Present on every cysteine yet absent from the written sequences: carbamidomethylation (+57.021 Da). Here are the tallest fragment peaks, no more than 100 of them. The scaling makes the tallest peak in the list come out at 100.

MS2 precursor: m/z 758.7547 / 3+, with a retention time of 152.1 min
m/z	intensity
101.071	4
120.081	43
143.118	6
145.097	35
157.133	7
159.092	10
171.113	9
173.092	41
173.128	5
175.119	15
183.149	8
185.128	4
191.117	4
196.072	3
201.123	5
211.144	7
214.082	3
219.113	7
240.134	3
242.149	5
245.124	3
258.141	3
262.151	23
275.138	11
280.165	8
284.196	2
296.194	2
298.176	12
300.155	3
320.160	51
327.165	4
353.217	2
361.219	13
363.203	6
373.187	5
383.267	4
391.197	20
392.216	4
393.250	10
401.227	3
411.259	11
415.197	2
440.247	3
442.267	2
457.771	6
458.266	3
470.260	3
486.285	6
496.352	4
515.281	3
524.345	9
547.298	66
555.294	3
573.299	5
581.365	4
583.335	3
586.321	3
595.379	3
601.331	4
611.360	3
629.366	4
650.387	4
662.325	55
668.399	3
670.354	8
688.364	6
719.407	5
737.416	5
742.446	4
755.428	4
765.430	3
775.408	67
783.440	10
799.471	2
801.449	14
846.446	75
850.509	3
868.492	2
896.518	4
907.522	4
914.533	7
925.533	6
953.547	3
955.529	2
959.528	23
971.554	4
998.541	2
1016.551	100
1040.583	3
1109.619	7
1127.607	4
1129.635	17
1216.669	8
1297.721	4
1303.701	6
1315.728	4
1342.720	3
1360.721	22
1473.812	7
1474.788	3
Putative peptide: TAFAPLSLLGSSLGLALDWVSR
ID confidence: 0.99
Formula: C105H168N26O30 | Theoretical neutral mass: 2273.2420 Da | Intensity explained: 85% | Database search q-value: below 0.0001 | Protein match: Low-density lipoprotein receptor-related protein 2 (Lrp2, A2ARV4) | Position in protein: 1813-1834 | Organism: Mus musculus | Precursor neutral mass: 2273.242 Da | Stretches of unproven order: T1-A2, P5-L6
Annotation:
- 120.081: imm F
- 143.118: LG-CO internal
- 145.097: a2
- 157.133: LA-CO internal
- 159.092: imm W
- 171.113: LG internal
- 173.092: b2
- 173.128: LS-CO internal
- 175.119: y1
- 183.149: PL-CO internal
- 185.128: LA internal
- 191.117: AF-CO internal
- 201.123: LS internal
- 211.144: PL internal
- 219.113: AF internal
- 242.149: GLA internal
- 245.124: y2-NH3
- 262.151: y2
- 280.165: PLS-H2O internal
- 284.196: LLG internal
- 298.176: PLS internal
- 300.155: ALD internal
- 320.160: b3
- 361.219: y3
- 363.203: a4
- 373.187: b4-H2O
- 391.197: b4
- 411.259: PLSL internal
- 415.197: LDW internal
- 524.345: PLSLL internal
- 547.298: y4
- 581.365: PLSLLG internal
- 601.331: b6
- 662.325: y5
- 670.354: b7-H2O
- 688.364: b7
- 775.408: y6
- 783.440: b8-H2O
- 801.449: b8
- 846.446: y7
- 896.518: b9-H2O
- 914.533: b9
- 953.547: b10-H2O
- 959.528: y8
- 971.554: b10
- 998.541: y9-H2O
- 1016.551: y9
- 1040.583: b11-H2O
- 1127.607: b12-H2O
- 1129.635: y10
- 1216.669: y11
- 1297.721: b14-H2O
- 1303.701: y12
- 1315.728: b14
- 1342.720: y13-H2O
- 1360.721: y13
- 1473.812: y14

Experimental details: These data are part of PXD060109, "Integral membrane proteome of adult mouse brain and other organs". The sample derives from Mus musculus. Conditions of this sample: genotype: wild type; material: kidney; extract: integral membrane fraction (carbonate-extracted); time: adult. The digest was prepared with trypsin.